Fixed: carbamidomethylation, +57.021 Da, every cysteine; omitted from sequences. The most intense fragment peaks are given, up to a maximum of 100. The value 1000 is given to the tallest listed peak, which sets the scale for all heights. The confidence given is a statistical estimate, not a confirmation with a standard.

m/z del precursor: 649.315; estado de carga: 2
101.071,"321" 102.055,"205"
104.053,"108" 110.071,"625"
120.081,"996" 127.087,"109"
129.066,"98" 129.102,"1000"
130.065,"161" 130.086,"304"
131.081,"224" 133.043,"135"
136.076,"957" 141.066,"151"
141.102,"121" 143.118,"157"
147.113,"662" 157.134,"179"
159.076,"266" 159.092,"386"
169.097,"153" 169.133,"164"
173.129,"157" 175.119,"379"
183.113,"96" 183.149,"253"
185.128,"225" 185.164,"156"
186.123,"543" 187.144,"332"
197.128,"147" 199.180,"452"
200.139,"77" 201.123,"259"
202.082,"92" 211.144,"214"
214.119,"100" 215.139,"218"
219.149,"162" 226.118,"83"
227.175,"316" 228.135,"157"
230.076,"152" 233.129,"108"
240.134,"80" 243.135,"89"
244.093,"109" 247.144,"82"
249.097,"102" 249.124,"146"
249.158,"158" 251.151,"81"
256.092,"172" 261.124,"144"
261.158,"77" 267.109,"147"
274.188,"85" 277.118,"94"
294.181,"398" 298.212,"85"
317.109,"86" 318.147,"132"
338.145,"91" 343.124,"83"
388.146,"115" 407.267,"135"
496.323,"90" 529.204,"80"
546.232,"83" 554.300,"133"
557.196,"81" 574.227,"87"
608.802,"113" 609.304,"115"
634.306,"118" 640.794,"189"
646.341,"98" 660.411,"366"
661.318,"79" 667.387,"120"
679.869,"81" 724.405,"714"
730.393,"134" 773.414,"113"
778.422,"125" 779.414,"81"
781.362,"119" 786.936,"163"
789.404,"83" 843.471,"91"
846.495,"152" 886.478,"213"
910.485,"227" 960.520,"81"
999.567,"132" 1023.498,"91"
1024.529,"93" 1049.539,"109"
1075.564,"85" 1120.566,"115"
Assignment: ASDNWGLM(+15.99)IFK
Confidence in the match: confident
Modifications: oxidation on M8
Calculated monoisotopic mass: 1296.6173 Da
Share of listed intensity explained: 36%
Backbone bonds with an ion: 9 of 10
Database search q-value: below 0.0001
Neutral mass: 1296.615 Da
Matched peaks: y1-H2O at 129.102 | F immonium at 120.081 | y6 at 724.405 | y1 at 147.113 | y2 at 294.181 | W immonium at 159.092 | y6-CH4SO at 660.411 | y1-NH3 at 130.086 | b2 at 159.076 | y7 at 910.485 | a2 at 131.081 | b3-H2O at 256.092 | b2-H2O at 141.066 | y3 at 407.267 | y4 at 554.300 | internal GLM(+15.99) at 318.147 | y5 at 667.387 | b4 at 388.146 | M immonium at 104.053 | y8 at 1024.529 | b5 at 574.227 | internal SDN at 317.109 | y9-CH4SO at 1075.564 | a5 at 546.232 | b5-NH3 at 557.196

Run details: Source organism: Nasonia vitripennis. Proteolysis: trypsin. MS used: Q Exactive HF.